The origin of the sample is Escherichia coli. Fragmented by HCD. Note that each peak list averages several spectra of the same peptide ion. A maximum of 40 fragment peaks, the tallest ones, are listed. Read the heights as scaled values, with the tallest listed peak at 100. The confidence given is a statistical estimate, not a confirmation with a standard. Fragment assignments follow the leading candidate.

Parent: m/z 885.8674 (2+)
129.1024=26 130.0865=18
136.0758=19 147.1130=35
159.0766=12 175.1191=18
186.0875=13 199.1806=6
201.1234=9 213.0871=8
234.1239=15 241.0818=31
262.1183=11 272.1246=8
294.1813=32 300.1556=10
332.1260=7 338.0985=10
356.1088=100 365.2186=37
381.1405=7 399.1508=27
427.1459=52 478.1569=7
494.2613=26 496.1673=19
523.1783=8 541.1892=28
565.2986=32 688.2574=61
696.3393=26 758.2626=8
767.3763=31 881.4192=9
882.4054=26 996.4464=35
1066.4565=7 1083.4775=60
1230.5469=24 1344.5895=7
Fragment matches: 129.1024 is y1-H2O | 130.0865 is y1-NH3 | 147.1130 is y1 | 186.0875 is int(AN) | 213.0871 is a2 | 234.1239 is int(NF-CO) | 241.0818 is b2 | 262.1183 is int(NF) | 272.1246 is int(AEA) | 294.1813 is y2 | 332.1260 is int(MAE) | 338.0985 is b3-H2O | 356.1088 is b3 | 365.2186 is y3 | 399.1508 is a4 | 427.1459 is b4 | 494.2613 is y4 | 523.1783 is b5-H2O | 541.1892 is b5 | 565.2986 is y5 | 688.2574 is b6 | 696.3393 is y6 | 758.2626 is b7-NH3 | 767.3763 is y7 | 882.4054 is y8 | 996.4464 is y9 | 1066.4565 is y10-NH3 | 1083.4775 is y10 | 1230.5469 is y11 | 1344.5895 is y12
Possible sequences:
1. Q[Gln->pyro-Glu]EDANFSNN[Deamidated]AMAEAFK (prob. 0.80)
2. Q[Gln->pyro-Glu]EDANFSN[Deamidated]NAMAEAFK (prob. 0.20)